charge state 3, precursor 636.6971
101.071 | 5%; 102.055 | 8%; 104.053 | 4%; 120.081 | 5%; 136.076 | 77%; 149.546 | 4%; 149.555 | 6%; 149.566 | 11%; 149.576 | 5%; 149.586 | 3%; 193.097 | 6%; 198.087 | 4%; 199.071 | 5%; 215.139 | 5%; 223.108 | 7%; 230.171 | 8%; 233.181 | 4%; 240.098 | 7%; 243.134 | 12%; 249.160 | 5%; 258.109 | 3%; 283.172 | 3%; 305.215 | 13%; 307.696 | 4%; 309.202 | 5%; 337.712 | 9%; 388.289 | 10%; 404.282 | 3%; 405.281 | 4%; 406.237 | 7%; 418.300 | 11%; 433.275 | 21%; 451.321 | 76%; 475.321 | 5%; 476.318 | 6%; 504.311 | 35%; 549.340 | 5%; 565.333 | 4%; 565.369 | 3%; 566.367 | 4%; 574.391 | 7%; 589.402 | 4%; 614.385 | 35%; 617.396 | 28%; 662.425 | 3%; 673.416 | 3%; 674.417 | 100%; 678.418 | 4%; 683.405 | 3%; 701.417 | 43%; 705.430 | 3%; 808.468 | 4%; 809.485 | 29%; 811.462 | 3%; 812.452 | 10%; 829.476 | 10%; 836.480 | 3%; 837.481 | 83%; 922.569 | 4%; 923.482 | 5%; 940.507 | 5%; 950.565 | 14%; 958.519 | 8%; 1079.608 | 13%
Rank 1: (tmtpro)-QALGYLEQSYK(tmtpro) [0.99]
Mods: a TMTpro tag on the N-terminus and a TMTpro tag on K11; Formula: C75[13C]14H140N16[15N]4O25; Calculated mass: 1907.0650 Da; Explained intensity: 80%; Backbone bonds with an ion: 10 of 10; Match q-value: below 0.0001; Organism: Mus musculus; Observed mass: 1907.069 Da; Residues the ladder does not order: none
Annotation: immonium Q at 101.071, immonium E at 102.055, immonium Y at 136.076, int. LE-28 at 215.139, int. EQ-18 at 240.098, int. LE at 243.134, int. EQ at 258.109, cleaved tag at 305.215, y2(2+) at 307.696, a1 at 405.281, y4-18(2+) at 406.237, b1 at 433.275, y1 at 451.321, a2 at 476.318, b2 at 504.311, a3 at 589.402, y2 at 614.385, b3 at 617.396, b4 at 674.417, y3-18 at 683.405, y3 at 701.417, a5 at 809.485, y4-18 at 811.462, y4-17 at 812.452, y4 at 829.476, b5 at 837.481, a6 at 922.569, y5-18 at 940.507, b6 at 950.565, y5 at 958.519, b7 at 1079.608

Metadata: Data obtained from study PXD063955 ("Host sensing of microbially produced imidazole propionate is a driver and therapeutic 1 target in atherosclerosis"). Biological source: Mus musculus. Protein digestion was performed with trypsin. Fragmentation by HCD; spectra measured on Orbitrap Fusion.